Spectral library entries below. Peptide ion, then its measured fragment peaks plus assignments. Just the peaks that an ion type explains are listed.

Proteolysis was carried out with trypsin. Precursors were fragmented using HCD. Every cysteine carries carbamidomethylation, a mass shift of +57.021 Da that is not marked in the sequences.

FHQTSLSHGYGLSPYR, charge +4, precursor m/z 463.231
m/z: 136.076 | abundance: 11.3 | annotation: Imm-Y
m/z: 158.092 | abundance: 4.3 | annotation: y1-NH3
m/z: 175.119 | abundance: 31.8 | annotation: y1
m/z: 218.122 | abundance: 33.9 | annotation: y3^2+
m/z: 225.098 | abundance: 4.6 | annotation: internal-SH
m/z: 257.140 | abundance: 13.4 | annotation: a2
m/z: 261.638 | abundance: 5.0 | annotation: y4^2+
m/z: 285.135 | abundance: 62.4 | annotation: b2
m/z: 321.156 | abundance: 8.4 | annotation: y2-NH3
m/z: 338.183 | abundance: 37.8 | annotation: y2
m/z: 413.193 | abundance: 12.5 | annotation: b3
m/z: 418.210 | abundance: 8.5 | annotation: y3-NH3
m/z: 435.236 | abundance: 100.0 | annotation: y3
m/z: 469.729 | abundance: 7.3 | annotation: b8^2+
m/z: 498.238 | abundance: 18.7 | annotation: b9^2+
m/z: 522.268 | abundance: 25.3 | annotation: y4
m/z: 579.771 | abundance: 6.1 | annotation: b10^2+
m/z: 599.275 | abundance: 5.3 | annotation: b11-H2O^2+
m/z: 599.773 | abundance: 5.4 | annotation: b11-NH3^2+
m/z: 608.281 | abundance: 34.6 | annotation: b11^2+
m/z: 801.389 | abundance: 4.1 | annotation: b7
Match confidence: 99%

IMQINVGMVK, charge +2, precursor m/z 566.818
m/z: 84.045 | abundance: 24.5 | annotation: Imm-Q-NH3
m/z: 84.082 | abundance: 16.7 | annotation: Imm-K-NH3
m/z: 86.097 | abundance: 100.0 | annotation: Imm-L/I
m/z: 87.056 | abundance: 8.1 | annotation: Imm-N
m/z: 101.072 | abundance: 43.2 | annotation: Imm-Q
m/z: 104.053 | abundance: 21.9 | annotation: Imm-M
m/z: 129.103 | abundance: 16.4 | annotation: y1-H2O
m/z: 130.086 | abundance: 13.2 | annotation: y1-NH3
m/z: 147.113 | abundance: 28.3 | annotation: y1
m/z: 217.137 | abundance: 62.4 | annotation: a2
m/z: 245.132 | abundance: 13.8 | annotation: b2
m/z: 373.191 | abundance: 9.5 | annotation: b3
m/z: 434.244 | abundance: 19.2 | annotation: y4
m/z: 647.356 | abundance: 20.8 | annotation: y6
m/z: 760.439 | abundance: 24.1 | annotation: y7
m/z: 871.472 | abundance: 15.7 | annotation: y8-NH3
m/z: 888.496 | abundance: 18.9 | annotation: y8
Match confidence: 99%

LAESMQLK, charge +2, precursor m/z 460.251
m/z: 84.045 | abundance: 11.1 | annotation: Imm-E-H2O
m/z: 86.097 | abundance: 100.0 | annotation: Imm-L/I
m/z: 101.071 | abundance: 5.6 | annotation: Imm-Q
m/z: 102.056 | abundance: 15.3 | annotation: Imm-E
m/z: 104.053 | abundance: 3.9 | annotation: Imm-M
m/z: 129.102 | abundance: 5.6 | annotation: y1-H2O
m/z: 147.113 | abundance: 6.7 | annotation: y1
m/z: 157.134 | abundance: 29.5 | annotation: a2
m/z: 185.129 | abundance: 13.4 | annotation: b2
m/z: 260.198 | abundance: 4.1 | annotation: y2
m/z: 606.330 | abundance: 7.9 | annotation: y5
m/z: 735.371 | abundance: 12.2 | annotation: y6
m/z: 806.408 | abundance: 9.1 | annotation: y7
Match confidence: 99%

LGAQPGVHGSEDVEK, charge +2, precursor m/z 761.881
m/z: 110.072 | abundance: 15.7 | annotation: Imm-H
m/z: 129.066 | abundance: 10.8 | annotation: internal-GA
m/z: 129.102 | abundance: 26.3 | annotation: y1-H2O
m/z: 130.087 | abundance: 12.5 | annotation: y1-NH3
m/z: 147.113 | abundance: 31.9 | annotation: y1
m/z: 171.113 | abundance: 42.8 | annotation: b2
m/z: 200.104 | abundance: 17.5 | annotation: internal-AQ
m/z: 242.150 | abundance: 25.9 | annotation: b3
m/z: 257.126 | abundance: 10.4 | annotation: internal-GAQ
m/z: 258.145 | abundance: 17.9 | annotation: y2-H2O
m/z: 276.154 | abundance: 11.7 | annotation: y2
m/z: 370.208 | abundance: 24.8 | annotation: b4
m/z: 375.225 | abundance: 19.2 | annotation: y3
m/z: 577.277 | abundance: 41.3 | annotation: y11^2+
m/z: 632.797 | abundance: 23.9 | annotation: y12-NH3^2+
m/z: 900.404 | abundance: 32.0 | annotation: y8
m/z: 1148.536 | abundance: 10.4 | annotation: b12
m/z: 1153.549 | abundance: 100.0 | annotation: y11
m/z: 1376.640 | abundance: 9.0 | annotation: b14
Match confidence: 99%

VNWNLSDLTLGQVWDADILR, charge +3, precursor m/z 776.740
m/z: 171.113 | abundance: 7.3 | annotation: internal-LG
m/z: 175.119 | abundance: 19.3 | annotation: y1
m/z: 186.087 | abundance: 10.7 | annotation: internal-GQ
m/z: 187.144 | abundance: 8.6 | annotation: internal-LT-CO
m/z: 197.127 | abundance: 6.6 | annotation: internal-LT-H2O
m/z: 201.124 | abundance: 9.8 | annotation: internal-LS
m/z: 214.119 | abundance: 12.7 | annotation: b2
m/z: 215.139 | abundance: 12.1 | annotation: internal-LT
m/z: 271.177 | abundance: 7.0 | annotation: y2-NH3
m/z: 301.130 | abundance: 12.8 | annotation: internal-NW
m/z: 401.289 | abundance: 13.8 | annotation: y3
m/z: 516.316 | abundance: 12.5 | annotation: y4
m/z: 587.354 | abundance: 45.3 | annotation: y5
m/z: 702.379 | abundance: 46.0 | annotation: y6
m/z: 888.457 | abundance: 100.0 | annotation: y7
m/z: 987.528 | abundance: 36.8 | annotation: y8
m/z: 1025.510 | abundance: 9.3 | annotation: b9-H2O
m/z: 1026.496 | abundance: 12.7 | annotation: b9-NH3
m/z: 1115.580 | abundance: 9.6 | annotation: y9
m/z: 1172.606 | abundance: 34.0 | annotation: y10
Match confidence: 99%